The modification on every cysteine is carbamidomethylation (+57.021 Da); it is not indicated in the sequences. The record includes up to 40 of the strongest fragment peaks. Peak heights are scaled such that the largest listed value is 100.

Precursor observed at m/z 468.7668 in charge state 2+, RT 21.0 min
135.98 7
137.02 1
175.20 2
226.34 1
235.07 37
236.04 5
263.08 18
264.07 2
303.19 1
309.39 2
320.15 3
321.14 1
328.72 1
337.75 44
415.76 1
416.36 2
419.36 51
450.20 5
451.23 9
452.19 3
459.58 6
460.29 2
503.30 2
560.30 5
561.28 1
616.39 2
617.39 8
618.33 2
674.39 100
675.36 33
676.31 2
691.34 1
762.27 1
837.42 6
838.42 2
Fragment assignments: 303.19 (y2 +KR), 416.36 (y3 +I), 560.30 (y5 +GS), 617.39 (y6 +G), 309.39 (y6^2), 674.39 (y7 +G), 337.75 (y7^2), 837.42 (y8 +Y), 419.36 (y8^2), 263.08 (b2 +VY), 320.15 (b3 +G), 235.07 (a2), 135.98 (Imm-Y), 561.28 (y5+i), 618.33 (y6+i), 675.36 (y7+i), 838.42 (y8+i)
Peptide: VYGGGSIKR
Posterior probability: 0.99
Other candidates: none found
Modifications: none
Molecular formula: C41H69N13O12
Mass error: +0.2 ppm
Matched intensity: 87%
Bonds covered: 6 of 8
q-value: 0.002
Protein: long-chain-alcohol dehydrogenase (HNR31_002379, A0A7W0C0N7)

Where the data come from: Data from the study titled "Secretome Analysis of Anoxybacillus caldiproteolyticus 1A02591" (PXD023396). The sample under study is from Thermaerobacillus caldiproteolyticus. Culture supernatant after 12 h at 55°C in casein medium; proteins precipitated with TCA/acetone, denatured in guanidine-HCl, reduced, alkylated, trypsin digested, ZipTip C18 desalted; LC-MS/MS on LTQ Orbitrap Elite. Sample conditions: strain: 1A02591; material: culture supernatant (secretome); medium: casein medium (0.3% casein, 0.2% yeast extract, artificial seawater, pH 7.5); time: 12 h growth at 55°C; extract: TCA/acetone precipitated proteins, trypsin digest; genome: JAEILW000000000. Enzyme: trypsin. The fragmentation method was CID, and the measurements were made on LTQ Orbitrap Elite. Fragment tolerance: 0.5 m/z.